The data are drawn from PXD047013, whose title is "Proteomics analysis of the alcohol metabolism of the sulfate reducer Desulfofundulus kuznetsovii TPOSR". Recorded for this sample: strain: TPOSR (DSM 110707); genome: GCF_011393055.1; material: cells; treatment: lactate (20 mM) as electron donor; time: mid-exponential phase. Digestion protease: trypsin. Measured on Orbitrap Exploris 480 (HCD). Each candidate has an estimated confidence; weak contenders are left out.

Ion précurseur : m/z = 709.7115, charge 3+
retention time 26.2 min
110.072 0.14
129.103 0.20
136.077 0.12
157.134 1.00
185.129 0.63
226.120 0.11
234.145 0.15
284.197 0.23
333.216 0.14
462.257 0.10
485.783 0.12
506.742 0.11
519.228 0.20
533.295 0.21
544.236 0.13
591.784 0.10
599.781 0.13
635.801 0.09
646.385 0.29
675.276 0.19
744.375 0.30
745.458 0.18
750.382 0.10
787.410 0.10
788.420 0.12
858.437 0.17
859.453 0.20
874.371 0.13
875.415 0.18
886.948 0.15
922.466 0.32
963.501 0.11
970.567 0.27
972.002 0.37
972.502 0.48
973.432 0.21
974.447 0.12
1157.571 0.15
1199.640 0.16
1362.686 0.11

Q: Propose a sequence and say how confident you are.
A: AIVAATTHYNDPQVLAEVSK (99%)

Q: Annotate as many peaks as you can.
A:
234.15 → y2
333.22 → y3
462.26 → y4
533.30 → y5
646.39 → y6
745.46 → y7
970.57 → y9
485.78 → y9++
1199.64 → y11
1362.69 → y12
750.38 → y13++
886.95 → y16++
922.47 → y17++
972.00 → y18++
185.13 → b2
284.20 → b3
1157.57 → b11
129.10 → y1-H2O
963.50 → y18-NH3++
157.13 → a2
226.12 → internal PQ
110.07 → H immonium
136.08 → Y immonium
972.50 → y18++ M+1

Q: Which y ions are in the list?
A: y2, y3, y4, y5, y6, y7, y9, y11, y12, y13, y16, y17 and y18.

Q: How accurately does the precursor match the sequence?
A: The expected m/z is 709.7075, making the error +5.6 ppm.

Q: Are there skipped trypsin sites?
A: No, none.